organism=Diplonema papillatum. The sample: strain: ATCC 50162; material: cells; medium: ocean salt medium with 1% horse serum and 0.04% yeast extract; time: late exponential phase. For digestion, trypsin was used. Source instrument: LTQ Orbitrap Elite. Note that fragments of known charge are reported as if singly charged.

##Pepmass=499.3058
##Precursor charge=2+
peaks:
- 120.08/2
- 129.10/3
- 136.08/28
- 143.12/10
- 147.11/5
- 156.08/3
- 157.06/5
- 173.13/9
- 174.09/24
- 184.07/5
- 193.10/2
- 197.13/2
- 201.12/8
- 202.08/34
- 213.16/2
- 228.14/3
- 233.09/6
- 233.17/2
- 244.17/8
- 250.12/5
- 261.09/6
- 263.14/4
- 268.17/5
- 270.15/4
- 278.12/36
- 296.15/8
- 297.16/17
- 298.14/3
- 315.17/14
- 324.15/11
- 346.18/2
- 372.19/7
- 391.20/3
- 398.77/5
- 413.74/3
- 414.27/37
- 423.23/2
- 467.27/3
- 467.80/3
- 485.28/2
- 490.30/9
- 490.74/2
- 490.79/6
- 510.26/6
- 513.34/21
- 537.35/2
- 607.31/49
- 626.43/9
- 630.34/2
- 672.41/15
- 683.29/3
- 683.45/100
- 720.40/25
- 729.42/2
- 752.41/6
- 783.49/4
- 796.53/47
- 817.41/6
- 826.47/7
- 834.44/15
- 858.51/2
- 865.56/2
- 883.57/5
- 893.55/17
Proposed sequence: NSLGIVPGIK
ID confidence: 99%
Other candidates: none
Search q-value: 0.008; Protein: Fructose-bisphosphate aldolase (ald, E0D6T1); Location: 108-117; Measured neutral mass: 996.597 Da; Peptide ends: one end was not made by the enzyme; Stretches of unproven order: P7-I9
Peaks accounted for: 129.10 -> y1-H2O | 147.11 -> y1 | 173.13 -> int(SL-CO) | 174.09 -> a2 | 184.07 -> b2-H2O | 197.13 -> int(VP) | 201.12 -> int(SL) | 202.08 -> b2 | 213.16 -> int(IV) | 268.17 -> int(PGI) | 297.16 -> b3-H2O | 298.14 -> b3-NH3 | 315.17 -> b3 | 372.19 -> b4 | 398.77 -> y8(2+) | 414.27 -> y4 | 485.28 -> b5 | 490.30 -> precursor-H2O(2+) | 490.79 -> precursor-NH3(2+) | 513.34 -> y5 | 626.43 -> y6 | 683.45 -> y7 | 796.53 -> y8 | 865.56 -> y9-H2O | 883.57 -> y9